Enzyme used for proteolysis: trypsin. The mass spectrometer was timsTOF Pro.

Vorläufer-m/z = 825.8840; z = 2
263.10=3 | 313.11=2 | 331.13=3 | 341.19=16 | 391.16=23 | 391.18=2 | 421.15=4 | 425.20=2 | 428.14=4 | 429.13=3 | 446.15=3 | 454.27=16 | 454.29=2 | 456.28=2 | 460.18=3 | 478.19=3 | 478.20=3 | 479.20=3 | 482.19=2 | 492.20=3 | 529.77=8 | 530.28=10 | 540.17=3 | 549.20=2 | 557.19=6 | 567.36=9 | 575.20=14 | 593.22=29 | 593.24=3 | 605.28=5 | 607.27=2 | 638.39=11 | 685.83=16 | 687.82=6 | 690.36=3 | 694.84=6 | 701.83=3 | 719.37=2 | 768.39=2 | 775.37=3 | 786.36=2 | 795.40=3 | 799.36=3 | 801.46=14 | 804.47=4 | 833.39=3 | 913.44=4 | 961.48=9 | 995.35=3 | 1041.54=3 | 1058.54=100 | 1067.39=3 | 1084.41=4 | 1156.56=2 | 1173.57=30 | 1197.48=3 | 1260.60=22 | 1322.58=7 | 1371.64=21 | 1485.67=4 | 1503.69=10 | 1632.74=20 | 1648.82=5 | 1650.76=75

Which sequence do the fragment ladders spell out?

Precursor m/z 825.8840, charge 2+, neutral mass 1649.753 Da.

y ions read from the C-terminal end; the starting point is water plus a proton (19.018):
y? 341.19: +322.17 = a stretch of undetermined residues
y? 454.27: +113.08 = L/I
y? 567.36: +113.09 = L/I
y? 638.39: +71.03 = A
y? 801.46: +163.07 = Y
y? 961.48: +160.02 = C(+57.02)
y? 1058.54: +97.06 = P
y? 1173.57: +115.03 = D
y? 1260.60: +87.03 = S
y? 1503.69: +243.09 = a gap that fits D + Q, or E + N, or G + W (order open)
From the end of the y ladder to the whole peptide (MH+): 147.07 = F

b series | from N-terminus | start H+ (1.007):
b2 263.10: +262.09 = a gap that fits D + F, or M + M (order open)
b3 391.16: +128.06 = Q
b4 478.19: +87.03 = S
b5 593.22: +115.03 = D
b? 1084.41: +491.19 = a stretch of undetermined residues
b? 1197.48: +113.07 = L/I

Between the cleavages of b 263.10 and y 1503.69, by the precursor mass: 115.02 = D

These singly charged ions give only part of the sequence: FDQSDPC[Carbamidomethyl]YALL<gap 322.17>. Any L could be I.

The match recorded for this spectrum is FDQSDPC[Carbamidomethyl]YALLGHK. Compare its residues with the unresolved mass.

- GHK: calculated 322.175, observed 322.17
Calculated mass 1649.751 Da; observed 1649.753 Da.

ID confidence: 0.99
Assigned peaks:
263.10 → b(2)
331.13 → internal-DQS
341.19 → y(3)
391.16 → b(3)
421.15 → internal-PC[Carbamidomethyl]Y
454.27 → y(4)
460.18 → b(4)-H2O
478.19 → b(4)
529.77 → y(9)(2+)
530.28 → y(9)(2+) M+1
567.36 → y(5)
575.20 → b(5)-H2O
593.22 → b(5)
605.28 → internal-PC[Carbamidomethyl]YAL
638.39 → y(6)
685.83 → y(12)-H2O(2+)
694.84 → y(12)(2+)
801.46 → y(7)
961.48 → y(8)
995.35 → b(8)-H2O
1058.54 → y(9)
1067.39 → b(9)-NH3
1084.41 → b(9)
1156.56 → y(10)-NH3
1173.57 → y(10)
1197.48 → b(10)
1260.60 → y(11)
1371.64 → y(12)-NH3
1485.67 → y(13)-H2O
1503.69 → y(13)
1650.76 → precursor